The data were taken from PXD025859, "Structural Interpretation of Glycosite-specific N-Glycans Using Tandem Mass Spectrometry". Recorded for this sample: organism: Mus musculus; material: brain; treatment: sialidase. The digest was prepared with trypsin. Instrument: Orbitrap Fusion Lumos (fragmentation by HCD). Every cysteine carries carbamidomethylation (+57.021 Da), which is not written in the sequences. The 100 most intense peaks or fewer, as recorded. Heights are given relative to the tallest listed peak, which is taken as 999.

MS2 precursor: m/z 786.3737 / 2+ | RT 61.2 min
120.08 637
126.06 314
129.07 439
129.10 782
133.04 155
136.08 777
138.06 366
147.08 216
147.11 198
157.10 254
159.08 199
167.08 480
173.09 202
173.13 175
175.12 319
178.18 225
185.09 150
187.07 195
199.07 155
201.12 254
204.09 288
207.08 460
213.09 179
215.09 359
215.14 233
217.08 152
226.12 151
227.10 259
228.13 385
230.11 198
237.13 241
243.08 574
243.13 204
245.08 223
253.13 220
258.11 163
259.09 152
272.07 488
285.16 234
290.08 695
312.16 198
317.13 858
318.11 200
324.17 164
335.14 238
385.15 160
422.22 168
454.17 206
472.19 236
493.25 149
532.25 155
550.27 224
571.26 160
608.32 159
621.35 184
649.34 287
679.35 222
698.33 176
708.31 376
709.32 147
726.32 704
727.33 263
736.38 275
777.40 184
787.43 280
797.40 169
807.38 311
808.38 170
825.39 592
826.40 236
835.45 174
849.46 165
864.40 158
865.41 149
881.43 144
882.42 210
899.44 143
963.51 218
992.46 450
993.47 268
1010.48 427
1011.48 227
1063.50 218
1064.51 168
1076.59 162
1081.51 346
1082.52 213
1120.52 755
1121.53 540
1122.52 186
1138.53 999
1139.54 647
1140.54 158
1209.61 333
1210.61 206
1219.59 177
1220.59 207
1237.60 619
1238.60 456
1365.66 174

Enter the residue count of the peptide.
Peptide length = 15 residues.

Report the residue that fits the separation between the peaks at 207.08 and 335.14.
The distance between the peaks is 128.06, which fits the residue mass of glutamine (Q), 128.06.

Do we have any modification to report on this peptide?
No reportable modification.

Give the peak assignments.
1138.53 [b11] | 317.13 [y3-H2O] | 1120.52 [b11-H2O] | 726.32 [b6] | 290.08 [b2] | 1139.54 [b11 isotope] | 1237.60 [b12] | 825.39 [b7] | 1121.53 [b11-H2O isotope] | 272.07 [b2-H2O] | 207.08 [y2] | 1238.60 [b12 isotope] | 992.46 [b9-H2O] | 1010.48 [b9] | 228.13 [AGV internal] | 708.31 [b6-H2O] | 1081.51 [b10] | 1209.61 [a12] | 807.38 [b7-H2O] | 993.47 [b9-H2O isotope] | 727.33 [b6 isotope] | 335.14 [y3] | 472.19 [b4-H2O] | 826.40 [b7 isotope] | 285.16 [VGQ internal] | 1011.48 [b9 isotope] | 1063.50 [b10-H2O] | 1082.52 [b10 isotope] | 882.42 [b8] | 1220.59 [b12-H2O isotope] | 1210.61 [a12 isotope] | 318.11 [y3-NH3] | 1122.52 [b11-H2O 2nd isotope] | 1219.59 [b12-H2O] | 698.33 [a6] | 1365.66 [b13] | 808.38 [b7-H2O isotope] | 797.40 [a7] | 422.22 [HVGQ internal] | 1064.51 [b10-H2O isotope] | 324.17 [SVH internal] | 385.15 [b3-H2O] | 571.26 [b5-H2O] | 864.40 [b8-H2O] | 1140.54 [b11 2nd isotope] | 532.25 [b10-H2O 2+] | 133.04 [imm C(cam)] | 865.41 [b8-H2O isotope] | 709.32 [b6-H2O isotope]

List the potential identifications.
ECISVHVGQAGVQMG (very high, 99%)

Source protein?
Tubulin alpha-5 chain (P09644, Gallus gallus), residues 3 to 17 (shared; other genes: 4).

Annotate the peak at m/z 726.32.
Peak at m/z 726.32, assigned b6: the first 6 residues (ECISVH), charge 1+.